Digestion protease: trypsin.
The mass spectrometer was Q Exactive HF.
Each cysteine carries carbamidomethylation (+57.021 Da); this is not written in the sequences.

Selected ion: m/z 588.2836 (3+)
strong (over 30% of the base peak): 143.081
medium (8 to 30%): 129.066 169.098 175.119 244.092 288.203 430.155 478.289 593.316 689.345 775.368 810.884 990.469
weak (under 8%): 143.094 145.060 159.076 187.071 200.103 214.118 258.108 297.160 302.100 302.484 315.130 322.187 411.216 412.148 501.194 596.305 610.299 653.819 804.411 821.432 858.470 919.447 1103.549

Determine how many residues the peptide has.
The peptide has 17 residues.

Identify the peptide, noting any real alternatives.
AAAGDADAIADLDDRFR (99%)

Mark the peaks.
y1	175.119
y2	322.187
y3	478.289
y4	593.316
y4++	297.160
y6	821.432
y6++	411.216
y10++	596.305
y11++	653.819
y12++	689.345
y14++	775.368
y15++	810.884
b2	143.081
b3	214.118
y6-NH3	804.411
y8-NH3	990.469
y9-NH3	1103.549
internal AG	129.066
internal DA-CO	159.076
internal DA	187.071
internal AAG	200.103
internal AGD	244.092
internal ADA	258.108
internal DAD	302.100
internal AAGD	315.130

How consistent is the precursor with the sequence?
Theoretical m/z 588.2833; mass error +0.4 ppm.